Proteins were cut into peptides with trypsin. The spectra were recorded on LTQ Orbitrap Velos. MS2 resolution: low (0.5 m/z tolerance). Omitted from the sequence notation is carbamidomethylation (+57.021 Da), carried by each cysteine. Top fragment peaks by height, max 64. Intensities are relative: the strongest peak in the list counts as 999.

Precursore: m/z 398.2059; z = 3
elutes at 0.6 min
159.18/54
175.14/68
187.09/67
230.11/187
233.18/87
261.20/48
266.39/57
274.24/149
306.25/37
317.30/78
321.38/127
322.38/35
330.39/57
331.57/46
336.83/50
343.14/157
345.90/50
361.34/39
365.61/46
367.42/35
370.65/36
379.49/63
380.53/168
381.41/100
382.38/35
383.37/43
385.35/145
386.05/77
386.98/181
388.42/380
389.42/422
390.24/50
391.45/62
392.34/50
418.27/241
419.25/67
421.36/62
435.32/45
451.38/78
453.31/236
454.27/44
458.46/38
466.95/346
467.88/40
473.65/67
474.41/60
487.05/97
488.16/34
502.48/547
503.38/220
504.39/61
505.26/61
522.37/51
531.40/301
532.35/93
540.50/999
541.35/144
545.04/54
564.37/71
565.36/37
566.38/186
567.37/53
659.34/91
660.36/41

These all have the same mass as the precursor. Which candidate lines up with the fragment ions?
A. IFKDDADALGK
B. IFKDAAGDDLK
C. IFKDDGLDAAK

Best fit: A
The b and y ions that match come to 9 for A, 6 for B and 6 for C.

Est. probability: 85%
Peak assignments: a2 at 233.18 | b2 at 261.20 | y3 at 317.30 | y4 at 388.42 | b3 at 389.42 | b3 13C at 390.24 | y9++ at 466.95 | y10++ at 540.50